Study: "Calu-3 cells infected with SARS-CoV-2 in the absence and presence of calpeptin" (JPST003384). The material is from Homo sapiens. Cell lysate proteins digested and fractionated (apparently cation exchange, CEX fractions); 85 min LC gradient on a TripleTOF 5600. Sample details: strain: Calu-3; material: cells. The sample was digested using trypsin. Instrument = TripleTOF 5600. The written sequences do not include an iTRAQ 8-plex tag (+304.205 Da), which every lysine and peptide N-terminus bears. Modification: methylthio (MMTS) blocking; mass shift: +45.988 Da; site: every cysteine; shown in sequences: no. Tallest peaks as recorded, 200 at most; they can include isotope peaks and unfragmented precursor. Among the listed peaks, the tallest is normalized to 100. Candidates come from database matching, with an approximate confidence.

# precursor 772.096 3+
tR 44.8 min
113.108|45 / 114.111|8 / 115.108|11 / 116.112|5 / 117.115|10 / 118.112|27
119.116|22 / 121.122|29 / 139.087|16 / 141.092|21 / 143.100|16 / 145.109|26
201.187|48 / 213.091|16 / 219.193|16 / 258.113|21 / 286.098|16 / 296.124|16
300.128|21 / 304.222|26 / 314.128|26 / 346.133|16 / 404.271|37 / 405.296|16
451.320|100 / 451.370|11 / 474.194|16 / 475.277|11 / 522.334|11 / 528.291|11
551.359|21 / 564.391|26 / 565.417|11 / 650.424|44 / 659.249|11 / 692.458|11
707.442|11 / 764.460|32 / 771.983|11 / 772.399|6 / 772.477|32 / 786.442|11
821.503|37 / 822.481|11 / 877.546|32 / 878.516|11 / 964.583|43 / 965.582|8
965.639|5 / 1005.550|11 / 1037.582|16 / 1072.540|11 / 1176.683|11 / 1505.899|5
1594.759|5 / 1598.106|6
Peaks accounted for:
| m/z | ion |
|---|---|
| 451.320 | y1 |
| 692.458 | y3 |
| 821.503 | y4 |
| 1037.582 | y6 |
| 551.359 | b2 |
| 650.424 | b3 |
| 707.442 | b4 |
| 764.460 | b5 |
| 877.546 | b6 |
| 964.583 | b7 |
| 1176.683 | b9 |
| 113.108 | reporter |
| 114.111 | reporter |
| 115.108 | reporter |
| 116.112 | reporter |
| 117.115 | reporter |
| 118.112 | reporter |
| 119.116 | reporter |
| 121.122 | reporter |
| 965.582 | b7 isotope |
Candidate: VFVGGLSPDTSEEQIK
Probability: 99%
Runners-up: -
Modified residues: only the fixed ones; Elemental formula: C89[13C]14H168N24[15N]2O33; Theoretical neutral mass: 2313.2678 Da; Source protein: Heterogeneous nuclear ribonucleoprotein D-like (HNRNPDL, O14979); Residues: 235-250; Protein's organism: Homo sapiens; Observed mass: 2313.266 Da